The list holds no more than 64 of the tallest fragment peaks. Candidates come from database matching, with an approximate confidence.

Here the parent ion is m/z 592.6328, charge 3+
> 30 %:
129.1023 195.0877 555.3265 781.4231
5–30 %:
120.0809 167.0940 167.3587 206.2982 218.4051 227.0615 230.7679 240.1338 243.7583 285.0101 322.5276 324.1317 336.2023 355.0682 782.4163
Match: GHENPGFQKPEPVRPS
Confidence in the match: highly likely
Modified residues: none; Precursor error: +0.8 ppm; Cleavages seen: 4 of 15; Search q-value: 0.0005; Cleavage: one end was not made by the enzyme
Peak identities:
m/z 555.33: y5
m/z 781.42: y7
m/z 195.09: b2
m/z 324.13: b3
m/z 167.09: a2
m/z 120.08: imm. F

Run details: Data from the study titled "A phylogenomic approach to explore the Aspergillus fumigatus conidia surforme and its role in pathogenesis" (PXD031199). Experimental condition: material: conidial surface peptides (trypsin shaving); medium: potato dextrose agar. Enzyme used for proteolysis: trypsin. The mass spectrometer used for acquisition was Q Exactive HF.